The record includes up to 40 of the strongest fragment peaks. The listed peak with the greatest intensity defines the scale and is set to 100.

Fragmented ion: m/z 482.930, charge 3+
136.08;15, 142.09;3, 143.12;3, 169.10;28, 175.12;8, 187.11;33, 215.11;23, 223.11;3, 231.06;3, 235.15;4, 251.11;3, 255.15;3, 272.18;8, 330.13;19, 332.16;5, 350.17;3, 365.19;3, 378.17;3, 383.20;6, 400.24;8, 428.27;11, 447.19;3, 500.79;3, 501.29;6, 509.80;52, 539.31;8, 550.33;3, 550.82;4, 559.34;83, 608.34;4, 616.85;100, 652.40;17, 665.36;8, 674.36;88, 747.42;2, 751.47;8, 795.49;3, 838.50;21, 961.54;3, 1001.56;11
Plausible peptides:
1. VDDVYSVLRQPR (confidence 99%)
Protein: Carboxy-terminal domain RNA polymerase II polypeptide A small phosphatase 1 (CTDSP1, Q9GZU7)
Protein positions: 247-258
Protein's organism: Homo sapiens
Precursor neutral mass: 1445.768 Da
Order taken from the database: S6-R9
Annotated peaks:
m/z 136.08: imm Y
m/z 175.12: y1
m/z 187.11: a2
m/z 215.11: b2
m/z 223.11: internal YS-CO
m/z 231.06: internal DD
m/z 251.11: internal YS
m/z 255.15: y2-NH3
m/z 272.18: y2
m/z 330.13: b3
m/z 332.16: internal VYS-H2O
m/z 350.17: internal VYS
m/z 378.17: internal DVY
m/z 400.24: y3
m/z 428.27: y7^2
m/z 500.79: y8-H2O^2
m/z 501.29: y8-NH3^2
m/z 509.80: y8^2
m/z 539.31: y4-NH3
m/z 550.33: y9-H2O^2
m/z 550.82: y9-NH3^2
m/z 559.34: y9^2
m/z 608.34: y10-NH3^2
m/z 616.85: y10^2
m/z 652.40: y5-NH3
m/z 665.36: y11-H2O^2
m/z 674.36: y11^2
m/z 751.47: y6-NH3
m/z 838.50: y7-NH3
m/z 1001.56: y8-NH3

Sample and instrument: Derived from Homo sapiens. Cleaved with trypsin. Spectra were acquired by HCD fragmentation.